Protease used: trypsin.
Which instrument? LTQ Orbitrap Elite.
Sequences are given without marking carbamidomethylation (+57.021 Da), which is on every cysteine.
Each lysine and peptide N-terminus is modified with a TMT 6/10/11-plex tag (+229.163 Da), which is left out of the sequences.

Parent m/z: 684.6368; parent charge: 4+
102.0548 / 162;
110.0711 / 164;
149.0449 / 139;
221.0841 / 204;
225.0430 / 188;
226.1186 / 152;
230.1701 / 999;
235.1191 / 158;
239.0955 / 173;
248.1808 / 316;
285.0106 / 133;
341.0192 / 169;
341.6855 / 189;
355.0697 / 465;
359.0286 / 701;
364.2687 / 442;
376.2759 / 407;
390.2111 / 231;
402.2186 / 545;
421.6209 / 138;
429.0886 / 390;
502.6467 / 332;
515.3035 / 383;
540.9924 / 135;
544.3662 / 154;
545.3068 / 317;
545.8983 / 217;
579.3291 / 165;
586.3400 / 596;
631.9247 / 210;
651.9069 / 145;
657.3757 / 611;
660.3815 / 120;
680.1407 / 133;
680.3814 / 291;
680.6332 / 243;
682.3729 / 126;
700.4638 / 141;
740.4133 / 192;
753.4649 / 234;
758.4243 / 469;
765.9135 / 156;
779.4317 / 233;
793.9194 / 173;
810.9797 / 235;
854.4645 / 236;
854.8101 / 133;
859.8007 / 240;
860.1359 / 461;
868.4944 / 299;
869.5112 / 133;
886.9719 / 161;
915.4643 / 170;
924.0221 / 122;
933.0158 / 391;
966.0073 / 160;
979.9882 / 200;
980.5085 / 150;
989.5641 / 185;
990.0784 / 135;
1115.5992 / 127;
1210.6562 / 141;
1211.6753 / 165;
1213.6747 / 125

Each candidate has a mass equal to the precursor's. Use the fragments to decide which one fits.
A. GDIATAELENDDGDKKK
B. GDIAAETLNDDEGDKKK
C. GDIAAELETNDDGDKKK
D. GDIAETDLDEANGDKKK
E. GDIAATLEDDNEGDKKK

E
Matched fragment ions of the b and y series: 12 for A, 11 for B, 9 for C, 8 for D and 18 for E.

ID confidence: confident
Labelled peaks: 102.0548 -> imm(E); 230.1701 -> cleaved tag; 364.2687 -> y3³⁺; 376.2759 -> y1; 402.2186 -> b2; 421.6209 -> y5³⁺; 502.6467 -> y7³⁺; 515.3035 -> b3; 540.9924 -> y8³⁺; 545.8983 -> y3²⁺; 579.3291 -> y9³⁺; 586.3400 -> b4; 631.9247 -> y5²⁺; 657.3757 -> b5; 680.1407 -> prec-H2O⁴⁺; 680.3814 -> prec-NH3⁴⁺; 680.6332 -> prec-NH3⁴⁺ isotope; 740.4133 -> b6-H2O; 753.4649 -> y7²⁺; 758.4243 -> b6; 810.9797 -> y8²⁺; 868.4944 -> y9²⁺; 933.0158 -> y10²⁺; 989.5641 -> y11²⁺